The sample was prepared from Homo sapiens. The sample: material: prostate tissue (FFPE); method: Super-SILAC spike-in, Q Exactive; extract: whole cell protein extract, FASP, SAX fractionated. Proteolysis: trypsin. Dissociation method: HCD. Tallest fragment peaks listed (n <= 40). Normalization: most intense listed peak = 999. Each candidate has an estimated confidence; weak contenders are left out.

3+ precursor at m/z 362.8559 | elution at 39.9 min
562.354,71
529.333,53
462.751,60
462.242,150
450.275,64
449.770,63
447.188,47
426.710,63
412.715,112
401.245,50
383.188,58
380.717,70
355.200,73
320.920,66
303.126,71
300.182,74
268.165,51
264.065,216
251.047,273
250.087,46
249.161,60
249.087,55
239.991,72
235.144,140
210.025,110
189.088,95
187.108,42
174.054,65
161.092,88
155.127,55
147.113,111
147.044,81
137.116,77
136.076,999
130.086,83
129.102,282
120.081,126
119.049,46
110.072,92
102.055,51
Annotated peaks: immonium Y = 136.076 | y1-H2O = 129.102 | y8^2 = 462.242 | a2 = 235.144 | y7^2 = 412.715 | y1 = 147.113 | y1-NH3 = 130.086 | y6^2 = 355.200 | y5 = 562.354
Best candidate: YVDM[+15.9949]SVKTK
P(correct): 99%
Modified residues: oxidation on M4; Chemical formula: C47H79N11O16S; Precursor mass error: +2.9 ppm; Explained intensity: 45%; Bonds covered: 5 of 8; Protein match: ATP synthase peripheral stalk subunit OSCP, mitochondrial (ATP5PO, P48047); Position in protein: 193-201; Protein's organism: Homo sapiens; Neutral mass: 1085.546 Da; Order taken from the database: S5-T8